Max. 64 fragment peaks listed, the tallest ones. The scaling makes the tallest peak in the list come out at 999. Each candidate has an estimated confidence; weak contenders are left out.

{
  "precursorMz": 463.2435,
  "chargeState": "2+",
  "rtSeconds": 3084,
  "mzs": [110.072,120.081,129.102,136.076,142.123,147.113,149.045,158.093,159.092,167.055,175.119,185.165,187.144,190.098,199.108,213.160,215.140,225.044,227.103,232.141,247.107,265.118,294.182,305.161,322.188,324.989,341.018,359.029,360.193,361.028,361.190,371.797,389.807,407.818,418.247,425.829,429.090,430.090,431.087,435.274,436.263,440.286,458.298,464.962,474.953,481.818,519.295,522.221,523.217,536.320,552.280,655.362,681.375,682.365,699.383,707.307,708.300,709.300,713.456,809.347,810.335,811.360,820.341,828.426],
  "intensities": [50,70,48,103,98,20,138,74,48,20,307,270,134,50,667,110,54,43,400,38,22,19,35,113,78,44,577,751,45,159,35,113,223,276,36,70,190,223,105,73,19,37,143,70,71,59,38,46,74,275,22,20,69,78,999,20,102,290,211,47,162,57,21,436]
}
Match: PEYTLFR
Confidence: confident
Modified residues: none
Chemical formula: C44H64N10O12
Intensity explained: 43%
Backbone bonds with an ion: 6 of 6
Protein: Basal cell adhesion molecule (BCAM, P50895)
Organism: Homo sapiens
Peak identities:
175.12	y1
322.19	y2
435.27	y3
536.32	y4
699.38	y5
828.43	y6
227.10	b2
158.09	y1-17
305.16	y2-17
418.25	y3-17
519.30	y4-17
681.38	y5-18
199.11	a2
187.14	internal-TL-28
215.14	internal-TL
247.11	internal-YT-18
265.12	internal-YT
120.08	imm(F)
136.08	imm(Y)

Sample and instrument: This one is from Homo sapiens. Spectra were acquired by HCD fragmentation.